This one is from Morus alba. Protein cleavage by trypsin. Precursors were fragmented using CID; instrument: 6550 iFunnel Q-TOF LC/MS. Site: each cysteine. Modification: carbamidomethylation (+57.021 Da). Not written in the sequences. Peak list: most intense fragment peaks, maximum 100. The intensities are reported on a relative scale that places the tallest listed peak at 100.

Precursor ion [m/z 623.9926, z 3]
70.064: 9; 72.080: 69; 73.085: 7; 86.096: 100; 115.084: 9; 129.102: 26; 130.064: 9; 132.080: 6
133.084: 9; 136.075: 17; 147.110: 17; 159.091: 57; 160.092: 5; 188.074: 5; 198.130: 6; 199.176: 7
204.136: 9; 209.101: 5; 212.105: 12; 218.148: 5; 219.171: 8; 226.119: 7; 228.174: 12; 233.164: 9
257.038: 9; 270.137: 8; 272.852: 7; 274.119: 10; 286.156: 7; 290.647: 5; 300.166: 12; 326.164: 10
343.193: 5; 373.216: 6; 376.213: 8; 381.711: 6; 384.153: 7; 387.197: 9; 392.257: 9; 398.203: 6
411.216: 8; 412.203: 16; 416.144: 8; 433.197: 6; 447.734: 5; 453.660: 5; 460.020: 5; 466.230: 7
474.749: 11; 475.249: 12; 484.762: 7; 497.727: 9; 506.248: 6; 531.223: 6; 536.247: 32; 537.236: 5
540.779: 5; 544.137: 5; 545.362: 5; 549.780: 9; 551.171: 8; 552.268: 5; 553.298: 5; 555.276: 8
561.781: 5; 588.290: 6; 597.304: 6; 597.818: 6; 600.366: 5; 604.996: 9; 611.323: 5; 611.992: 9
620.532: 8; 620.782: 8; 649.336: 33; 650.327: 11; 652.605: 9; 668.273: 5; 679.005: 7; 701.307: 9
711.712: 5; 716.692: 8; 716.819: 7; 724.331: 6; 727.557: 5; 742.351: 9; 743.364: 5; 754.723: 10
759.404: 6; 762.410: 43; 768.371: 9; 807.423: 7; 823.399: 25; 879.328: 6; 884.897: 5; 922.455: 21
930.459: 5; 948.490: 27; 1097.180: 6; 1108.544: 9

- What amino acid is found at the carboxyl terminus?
  The residue is lysine (K).

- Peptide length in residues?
  Number of residues: 16.

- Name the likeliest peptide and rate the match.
  VKDPYGYVWLICSAAK, probability 0.99

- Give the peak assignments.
  y1+ at 147.110; y2+ at 218.148; y4+ at 376.213; y5+ at 536.247; y6+ at 649.336; y7+ at 762.410; y7++ at 381.711; y8+ at 948.490; y8++ at 474.749; b2+ at 228.174; b3+ at 343.193; b7+ at 823.399; b7++ at 412.203; b8+ at 922.455; b9+ at 1108.544; b10++ at 611.323; y1-H2O+ at 129.102; y8-NH3++ at 466.230; y10-NH3++ at 597.304; b3-NH3+ at 326.164; int IC at 274.119; int YGY at 384.153; Imm-P at 70.064; Imm-V at 72.080; Imm-L/I at 86.096; Imm-Y at 136.075; Imm-W at 159.091; Imm-V isotope at 73.085; y8++ isotope at 475.249

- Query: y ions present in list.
  y1, y2, y4, y5, y6, y7 and y8.

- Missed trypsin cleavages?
  Missed sites: 1, after K2.

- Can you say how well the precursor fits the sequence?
  We calculate m/z 623.9904, so the error is +3.5 ppm.